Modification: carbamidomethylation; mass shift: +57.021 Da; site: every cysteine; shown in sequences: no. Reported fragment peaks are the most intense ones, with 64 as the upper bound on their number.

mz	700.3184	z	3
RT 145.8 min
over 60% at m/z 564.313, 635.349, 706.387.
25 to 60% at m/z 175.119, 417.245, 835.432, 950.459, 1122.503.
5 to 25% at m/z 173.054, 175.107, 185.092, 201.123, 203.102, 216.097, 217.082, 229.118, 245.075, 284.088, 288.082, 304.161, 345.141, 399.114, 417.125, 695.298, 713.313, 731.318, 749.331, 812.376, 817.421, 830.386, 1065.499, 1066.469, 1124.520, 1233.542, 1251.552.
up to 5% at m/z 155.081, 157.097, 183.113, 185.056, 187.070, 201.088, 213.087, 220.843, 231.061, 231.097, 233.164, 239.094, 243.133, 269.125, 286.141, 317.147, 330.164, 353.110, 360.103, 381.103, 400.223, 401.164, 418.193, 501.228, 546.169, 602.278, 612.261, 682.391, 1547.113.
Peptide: TTTTNTQ[Deamidated]VEGDDEAAFLER
Probability: 98%
Elemental formula: C86H135N23O38 | Theoretical neutral mass: 2097.9338 Da | Precursor mass error: -0.2 ppm | Neutral mass: 2097.933 Da | Stretches of unproven order: T3-Q7, G10-D11
Fragment assignments: 175.119 -> y1, 304.161 -> y2, 417.245 -> y3, 564.313 -> y4, 635.349 -> y5, 706.387 -> y6, 835.432 -> y7, 950.459 -> y8, 1122.503 -> y10, 1251.552 -> y11, 203.102 -> b2, 749.331 -> b7, 400.223 -> y3-NH3, 817.421 -> y7-H2O, 1233.542 -> y11-H2O, 185.092 -> b2-H2O, 286.141 -> b3-H2O, 501.228 -> b5-H2O, 602.278 -> b6-H2O, 731.318 -> b7-H2O, 830.386 -> b8-H2O, 175.107 -> a2, 173.054 -> internal-GD, 187.070 -> internal-EG, 201.088 -> internal-EA, 201.123 -> internal-Q[Deamidated]V-CO, 213.087 -> internal-TQ[Deamidated]-H2O, 216.097 -> internal-TN, 217.082 -> internal-DE-CO, 229.118 -> internal-Q[Deamidated]V, 231.061 -> internal-DD, 231.097 -> internal-TQ[Deamidated], 243.133 -> internal-LE, 245.075 -> internal-DE, 288.082 -> internal-GDD, 317.147 -> internal-TTN, 330.164 -> internal-TQ[Deamidated]V, 345.141 -> internal-NTQ[Deamidated], 360.103 -> internal-DDE, 401.164 -> internal-VEGD, 417.125 -> internal-EGDD, 418.193 -> internal-TTTN

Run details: Sample: Homo sapiens. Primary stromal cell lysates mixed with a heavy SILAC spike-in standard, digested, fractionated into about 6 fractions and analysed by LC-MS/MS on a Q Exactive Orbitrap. Recorded for this sample: material: ectopic endometriotic stromal cells; method: SILAC spike-in standard, Q Exactive LC-MS/MS. The proteins had been digested by trypsin. Fragmentation: HCD.